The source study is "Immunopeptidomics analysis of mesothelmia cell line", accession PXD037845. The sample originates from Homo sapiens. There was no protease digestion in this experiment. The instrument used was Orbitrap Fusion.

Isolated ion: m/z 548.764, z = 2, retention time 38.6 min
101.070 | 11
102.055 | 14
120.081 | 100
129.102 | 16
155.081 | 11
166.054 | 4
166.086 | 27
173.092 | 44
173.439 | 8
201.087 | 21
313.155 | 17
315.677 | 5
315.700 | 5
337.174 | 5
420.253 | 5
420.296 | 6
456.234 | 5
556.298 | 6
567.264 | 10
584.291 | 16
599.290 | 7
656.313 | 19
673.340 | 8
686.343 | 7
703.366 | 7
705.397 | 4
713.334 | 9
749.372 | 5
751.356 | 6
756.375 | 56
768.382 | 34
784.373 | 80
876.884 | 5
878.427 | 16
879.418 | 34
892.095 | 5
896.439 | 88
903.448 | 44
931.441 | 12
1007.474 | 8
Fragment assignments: y1 +F = 166.086, y2 +F = 313.155, y6 = 768.382, y7 +Q = 896.439, b2 +AE = 201.087, b5 +QNR = 599.290, b6 +G = 656.313, b7 +Q = 784.373, b8 +F = 931.441, y6-NH3 = 751.356, y7-NH3 = 879.418, y8-H2O = 1007.474, a2 = 173.092, a7 = 756.375, a8 = 903.448, internal-QNRG = 456.234, Q immonium = 101.070, E immonium = 102.055, F immonium = 120.081
Call: AEQNRGQFF [99%]
Elemental formula: C48H69N15O15; Theoretical neutral mass: 1095.5098 Da; Share of listed intensity explained: 79%; Protein's organism: Homo sapiens; Stretches of unproven order: A1-E2, N4-R5